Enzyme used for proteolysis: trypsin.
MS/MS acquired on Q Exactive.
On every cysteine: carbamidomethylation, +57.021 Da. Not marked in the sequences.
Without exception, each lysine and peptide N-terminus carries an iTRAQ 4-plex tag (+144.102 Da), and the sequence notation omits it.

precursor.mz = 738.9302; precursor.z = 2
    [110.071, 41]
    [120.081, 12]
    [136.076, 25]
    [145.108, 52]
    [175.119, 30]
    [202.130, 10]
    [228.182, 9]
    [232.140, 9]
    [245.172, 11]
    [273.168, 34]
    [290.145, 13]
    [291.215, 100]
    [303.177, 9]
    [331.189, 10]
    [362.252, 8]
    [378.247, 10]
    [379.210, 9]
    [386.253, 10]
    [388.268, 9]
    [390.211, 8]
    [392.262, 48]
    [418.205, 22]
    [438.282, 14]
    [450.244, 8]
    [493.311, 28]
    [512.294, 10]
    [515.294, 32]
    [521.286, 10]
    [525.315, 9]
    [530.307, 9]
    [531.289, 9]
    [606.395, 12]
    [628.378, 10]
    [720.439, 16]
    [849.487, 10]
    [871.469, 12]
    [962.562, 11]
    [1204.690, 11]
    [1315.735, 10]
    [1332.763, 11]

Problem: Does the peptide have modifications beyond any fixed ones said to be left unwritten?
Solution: Negative.

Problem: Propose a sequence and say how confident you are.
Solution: QLELENLTTK
Confidence: almost certain, 99%
Alternative assignments: none

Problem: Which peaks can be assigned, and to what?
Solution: 291.215 y1 | 392.262 y2 | 493.311 y3 | 606.395 y4 | 720.439 y5 | 849.487 y6 | 962.562 y7 | 1204.690 y9 | 273.168 b1 | 386.253 b2 | 515.294 b3 | 628.378 b4 | 871.469 b6 | 245.172 a1 | 145.108 tag ion

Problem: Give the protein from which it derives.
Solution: Tyrosine-protein phosphatase non-receptor type 1 (Ptpn1, P35821), residues 157 to 166.